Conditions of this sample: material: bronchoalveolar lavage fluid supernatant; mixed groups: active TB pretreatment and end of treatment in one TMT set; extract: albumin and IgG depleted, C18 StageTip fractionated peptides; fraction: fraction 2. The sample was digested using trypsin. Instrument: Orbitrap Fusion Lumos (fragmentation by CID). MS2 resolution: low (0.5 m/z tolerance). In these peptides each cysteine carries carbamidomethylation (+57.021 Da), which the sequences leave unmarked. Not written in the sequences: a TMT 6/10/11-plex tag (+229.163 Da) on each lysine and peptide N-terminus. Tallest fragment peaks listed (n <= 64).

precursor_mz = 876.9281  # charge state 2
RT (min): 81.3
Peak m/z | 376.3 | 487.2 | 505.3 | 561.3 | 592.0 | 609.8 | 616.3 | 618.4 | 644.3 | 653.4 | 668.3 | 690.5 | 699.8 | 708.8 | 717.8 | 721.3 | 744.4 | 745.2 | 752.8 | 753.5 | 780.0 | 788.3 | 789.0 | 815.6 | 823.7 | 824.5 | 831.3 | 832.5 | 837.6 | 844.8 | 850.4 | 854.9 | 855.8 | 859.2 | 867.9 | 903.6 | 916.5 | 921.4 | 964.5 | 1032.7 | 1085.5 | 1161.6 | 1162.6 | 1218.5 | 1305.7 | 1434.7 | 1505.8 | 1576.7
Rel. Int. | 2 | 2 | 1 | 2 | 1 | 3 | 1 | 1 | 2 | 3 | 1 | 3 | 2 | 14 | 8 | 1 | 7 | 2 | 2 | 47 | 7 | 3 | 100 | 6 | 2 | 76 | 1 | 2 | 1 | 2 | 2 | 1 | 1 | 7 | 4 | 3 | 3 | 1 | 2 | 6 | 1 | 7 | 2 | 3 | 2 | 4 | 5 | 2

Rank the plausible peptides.
#1 AFLEVNEEGSEAAAS, probability 99%

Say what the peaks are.
561.3	b3
690.5	b4
867.9	parent-H2O²⁺
903.6	b6
964.5	y10
1032.7	b7
1161.6	b8
1162.6	b8 M+1
1218.5	b9
1505.8	b12
1576.7	b13

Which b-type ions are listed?
b3, b4, b6, b7, b8, b9, b12 and b13.